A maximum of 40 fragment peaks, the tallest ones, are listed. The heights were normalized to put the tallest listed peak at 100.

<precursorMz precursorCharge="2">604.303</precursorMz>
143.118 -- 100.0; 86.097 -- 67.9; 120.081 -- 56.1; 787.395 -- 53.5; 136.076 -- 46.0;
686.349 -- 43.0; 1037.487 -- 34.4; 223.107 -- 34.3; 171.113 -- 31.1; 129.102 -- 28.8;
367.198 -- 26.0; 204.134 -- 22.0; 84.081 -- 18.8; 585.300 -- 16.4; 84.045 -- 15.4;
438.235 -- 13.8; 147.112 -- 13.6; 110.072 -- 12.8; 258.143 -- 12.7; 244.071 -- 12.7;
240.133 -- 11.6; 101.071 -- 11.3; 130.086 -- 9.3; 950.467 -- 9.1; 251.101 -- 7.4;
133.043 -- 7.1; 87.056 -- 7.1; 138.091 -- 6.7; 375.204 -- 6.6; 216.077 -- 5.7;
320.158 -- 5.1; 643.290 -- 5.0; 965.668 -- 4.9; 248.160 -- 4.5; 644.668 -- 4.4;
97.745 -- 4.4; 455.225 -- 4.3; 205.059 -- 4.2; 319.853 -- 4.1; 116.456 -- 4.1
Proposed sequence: GLSYTTFAYGK - 99%
Mods: none
Molecular formula: C57H82N12O17
Matched intensity: 84%
Bond coverage: 9 of 10
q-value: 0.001
Measured neutral mass: 1206.591 Da
Residues the ladder does not order: G1-L2
Matched peaks: immonium K-NH3 at 84.081; immonium L/I at 86.097; immonium F at 120.081; y1-H2O at 129.102; y1-NH3 at 130.086; immonium Y at 136.076; a2 at 143.118; y1 at 147.112; b2 at 171.113; y2 at 204.134; int(SY-CO) at 223.107; b3-H2O at 240.133; int(SY) at 251.101; b3 at 258.143; int(TFA) at 320.158; y3 at 367.198; y4 at 438.235; y5 at 585.300; y6 at 686.349; y7 at 787.395; y8 at 950.467; y9 at 1037.487

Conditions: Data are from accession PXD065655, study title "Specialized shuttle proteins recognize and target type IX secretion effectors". The sample was prepared from Flavobacterium johnsoniae. Experimental condition: strain: CJ1827 (streptomycin-resistant derivative of ATCC 17061); material: cell lysate; medium: Casitone Yeast Extract (CYE); extract: anti-GFP co-immunoprecipitation after DSSO cross-linking. Proteolysis was carried out with trypsin. Measured on Q Exactive Plus. Multiply charged fragments may be listed at their singly charged m/z, since the data were charge-deconvoluted.